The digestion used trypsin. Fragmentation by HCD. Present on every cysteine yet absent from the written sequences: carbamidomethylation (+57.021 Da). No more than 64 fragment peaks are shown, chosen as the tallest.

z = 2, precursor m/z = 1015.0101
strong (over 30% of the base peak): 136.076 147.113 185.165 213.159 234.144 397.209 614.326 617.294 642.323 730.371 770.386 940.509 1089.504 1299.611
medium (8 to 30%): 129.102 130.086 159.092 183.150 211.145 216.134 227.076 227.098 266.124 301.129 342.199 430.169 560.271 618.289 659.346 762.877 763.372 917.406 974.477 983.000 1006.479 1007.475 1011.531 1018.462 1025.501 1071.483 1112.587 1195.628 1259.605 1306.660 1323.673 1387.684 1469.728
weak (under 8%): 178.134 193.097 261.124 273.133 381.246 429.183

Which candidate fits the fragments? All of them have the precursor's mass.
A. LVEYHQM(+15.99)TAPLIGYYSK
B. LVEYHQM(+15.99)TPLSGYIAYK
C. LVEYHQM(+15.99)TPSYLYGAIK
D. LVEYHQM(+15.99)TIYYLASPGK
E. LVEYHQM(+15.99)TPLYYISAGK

Option A. How many b and y ions does each candidate match? 19 for A, 11 for B, 11 for C, 11 for D and 11 for E.

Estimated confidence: 99%
Peak identities: 129.102 y1-H2O, 130.086 y1-NH3, 136.076 Imm-Y, 147.113 y1, 183.150 internal PL-CO, 185.165 a2, 211.145 internal PL, 213.159 b2, 216.134 y2-H2O, 234.144 y2, 266.124 internal HQ, 273.133 internal YH-CO, 301.129 internal YH, 342.199 b3, 381.246 internal PLIG, 397.209 y3, 429.183 internal YHQ, 430.169 internal EYH, 560.271 y4, 614.326 a5, 617.294 y5, 642.323 b5, 730.371 y6, 762.877 y13(2+), 763.372 y13(2+) 13C, 770.386 b6, 917.406 b7, 940.509 y8, 983.000 prec-CH4SO(2+), 1006.479 prec-NH3(2+), 1011.531 y9, 1018.462 b8, 1025.501 b9-CH4SO, 1071.483 b9-H2O, 1089.504 b9, 1112.587 y10, 1195.628 y11-CH4SO, 1387.684 y12, 1469.728 b13